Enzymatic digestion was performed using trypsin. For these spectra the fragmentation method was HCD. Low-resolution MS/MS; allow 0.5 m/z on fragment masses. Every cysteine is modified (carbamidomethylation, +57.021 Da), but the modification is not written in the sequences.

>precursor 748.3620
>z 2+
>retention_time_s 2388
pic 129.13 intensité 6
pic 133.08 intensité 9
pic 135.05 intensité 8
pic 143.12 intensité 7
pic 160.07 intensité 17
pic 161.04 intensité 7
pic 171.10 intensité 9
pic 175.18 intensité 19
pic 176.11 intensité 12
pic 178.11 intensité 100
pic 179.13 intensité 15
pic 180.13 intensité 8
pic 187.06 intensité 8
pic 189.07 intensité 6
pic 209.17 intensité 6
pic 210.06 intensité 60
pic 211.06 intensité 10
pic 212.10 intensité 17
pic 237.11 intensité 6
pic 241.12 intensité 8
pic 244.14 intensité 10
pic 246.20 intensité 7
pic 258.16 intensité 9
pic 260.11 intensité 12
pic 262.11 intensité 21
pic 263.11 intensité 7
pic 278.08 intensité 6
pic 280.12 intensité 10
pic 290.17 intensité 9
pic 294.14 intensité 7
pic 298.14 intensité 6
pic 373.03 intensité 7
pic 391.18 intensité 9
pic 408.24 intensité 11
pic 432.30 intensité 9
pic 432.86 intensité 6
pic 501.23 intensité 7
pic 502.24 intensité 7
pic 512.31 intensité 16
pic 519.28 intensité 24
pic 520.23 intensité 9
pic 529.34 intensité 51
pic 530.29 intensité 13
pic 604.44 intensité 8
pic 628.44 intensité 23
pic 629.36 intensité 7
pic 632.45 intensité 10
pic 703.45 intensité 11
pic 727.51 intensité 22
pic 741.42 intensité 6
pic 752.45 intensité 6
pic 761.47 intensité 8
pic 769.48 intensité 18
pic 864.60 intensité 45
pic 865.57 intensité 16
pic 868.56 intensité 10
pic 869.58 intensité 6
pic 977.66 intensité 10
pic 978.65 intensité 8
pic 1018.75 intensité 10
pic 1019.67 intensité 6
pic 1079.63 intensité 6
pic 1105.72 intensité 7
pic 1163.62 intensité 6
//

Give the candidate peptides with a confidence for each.
CTEQIHVVPPCR [near certain]

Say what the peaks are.
- a1+, 133.08
- y1+, 175.18
- b2-H2O+, 244.14
- b2+, 262.11
- b3+, 391.18
- y3+, 432.30
- y7++, 432.86
- b4-H2O+, 501.23
- y4-NH3+, 512.31
- b4+, 519.28
- b4+ M+1, 520.23
- y4+, 529.34
- y4+ M+1, 530.29
- a5+, 604.44
- y5+, 628.44
- y5+ M+1, 629.36
- b5+, 632.45
- y6+, 727.51
- a6+, 741.42
- b6-NH3+, 752.45
- b6+, 769.48
- y7+, 864.60
- y7+ M+1, 865.57
- b7+, 868.56
- b7+ M+1, 869.58
- y8+, 977.66
- y9+, 1105.72

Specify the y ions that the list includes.
y1, y3, y4, y5, y6, y7, y8 and y9.

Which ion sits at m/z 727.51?
Assignment for m/z 727.51: y6+, i.e. the last 6 residues (VVPPCR), charge 1+.

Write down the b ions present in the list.
b2, b3, b4, b5, b6 and b7.

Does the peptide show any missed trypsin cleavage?
There are none.